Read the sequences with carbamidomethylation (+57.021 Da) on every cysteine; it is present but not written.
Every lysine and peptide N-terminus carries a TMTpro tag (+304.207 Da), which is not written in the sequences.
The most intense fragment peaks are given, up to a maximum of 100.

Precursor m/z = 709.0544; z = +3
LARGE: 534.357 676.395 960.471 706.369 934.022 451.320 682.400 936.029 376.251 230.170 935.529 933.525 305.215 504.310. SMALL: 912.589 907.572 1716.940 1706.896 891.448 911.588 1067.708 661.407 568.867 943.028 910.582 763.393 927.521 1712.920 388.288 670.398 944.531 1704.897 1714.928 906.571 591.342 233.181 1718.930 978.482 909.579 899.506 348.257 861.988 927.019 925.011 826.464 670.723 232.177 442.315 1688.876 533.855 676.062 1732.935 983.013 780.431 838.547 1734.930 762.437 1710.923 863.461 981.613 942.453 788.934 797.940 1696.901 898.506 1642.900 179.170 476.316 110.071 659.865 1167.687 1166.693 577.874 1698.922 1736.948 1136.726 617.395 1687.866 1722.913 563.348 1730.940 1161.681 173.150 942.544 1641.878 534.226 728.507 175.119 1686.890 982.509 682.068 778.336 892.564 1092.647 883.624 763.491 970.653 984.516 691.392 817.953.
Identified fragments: 305.22 = intact tag | 348.26 = a1 | 376.25 = b1 | 442.32 = y2++ | 451.32 = y1 | 476.32 = a2 | 504.31 = b2 | 534.36 = y4++ | 563.35 = a3 | 568.87 = y5-H3PO4++ | 591.34 = b3 | 617.40 = int(PSK) | 661.41 = y7-H3PO4++ | 676.40 = p-H3PO4+++ | 706.37 = b4 | 762.44 = y9-H3PO4++ | 763.39 = b5 | 788.93 = b10-H3PO4++ | 826.46 = y10-H3PO4++ | 883.62 = y2 | 891.45 = b6 | 960.47 = b7-H3PO4 | 970.65 = y3 | 1067.71 = y4 | 1136.73 = y5-H3PO4
Proposed peptide: AQSDGQS(+79.97)PSKK
Certainty: high
PTMs: phosphorylation on S7
Calculated monoisotopic mass: 2124.1398 Da
Error: +0.7 ppm
Source protein: A-kinase anchor protein 9 (AKAP9, Q99996)
Position in protein: 25-35
Species: Homo sapiens
Neutral mass: 2124.141 Da
Order taken from the database: none

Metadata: Sample from Homo sapiens. Sample details: strain: HEC-50B; material: cells; time: 12 days culture; extract: phosphopeptides (Fe-NTA enrichment); mixed conditions: wild type and MAPK14 knockout, 2D monolayer and 3D spheroid; fraction: 1. Enzymatic digestion was performed using trypsin. Note that the data were acquired on Orbitrap Exploris 480 with HCD fragmentation.